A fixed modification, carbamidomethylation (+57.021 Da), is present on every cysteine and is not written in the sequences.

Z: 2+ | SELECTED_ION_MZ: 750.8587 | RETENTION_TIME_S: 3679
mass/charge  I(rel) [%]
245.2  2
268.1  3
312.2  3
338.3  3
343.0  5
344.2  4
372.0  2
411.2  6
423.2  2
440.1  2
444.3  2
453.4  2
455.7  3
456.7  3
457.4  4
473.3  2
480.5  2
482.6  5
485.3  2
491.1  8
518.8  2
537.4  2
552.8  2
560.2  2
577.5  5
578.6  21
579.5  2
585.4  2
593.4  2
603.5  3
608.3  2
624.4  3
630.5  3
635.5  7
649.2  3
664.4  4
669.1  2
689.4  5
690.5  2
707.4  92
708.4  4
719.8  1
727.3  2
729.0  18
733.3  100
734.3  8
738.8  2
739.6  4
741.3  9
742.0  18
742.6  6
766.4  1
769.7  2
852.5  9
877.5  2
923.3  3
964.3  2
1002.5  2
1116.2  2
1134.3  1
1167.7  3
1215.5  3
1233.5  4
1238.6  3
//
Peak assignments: {"p-H2O++": 742.0, "y8": 852.5, "b12": 1233.5, "y7": 739.6, "y12": 1238.6, "b6": 649.2, "y11": 1167.7, "b12-H2O": 1215.5, "y2": 268.1, "y6": 624.4, "b5-H2O": 560.2, "y5": 537.4}
Suggested sequence: MMADEALDSGLVSR(+6) (confidence 99%)
Modified residues: a heavy SILAC label on R14 | Bonds covered: 7 of 13 | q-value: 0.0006 | From protein: Delta(3,5)-Delta(2,4)-dienoyl-CoA isomerase, mitochondrial (Ech1, O35459) | Protein positions: 231-244 | Protein's organism: Mus musculus | Residues whose order the peaks leave open: D4-A6, G10-V12, S13-R14

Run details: The sample was taken from Mus musculus. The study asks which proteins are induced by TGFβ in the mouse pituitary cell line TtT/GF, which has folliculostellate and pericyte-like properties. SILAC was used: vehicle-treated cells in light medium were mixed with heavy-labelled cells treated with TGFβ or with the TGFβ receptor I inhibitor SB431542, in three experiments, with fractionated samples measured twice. Sample conditions: strain: TtT/GF; material: cultured cells; silac mix: vehicle (light) and SB431542 TGFβ receptor I inhibitor (heavy); fraction: fraction 1. enzyme=trypsin. The instrument in this experiment was LTQ Orbitrap. Fragment masses are of low resolution, good to about 0.5 m/z.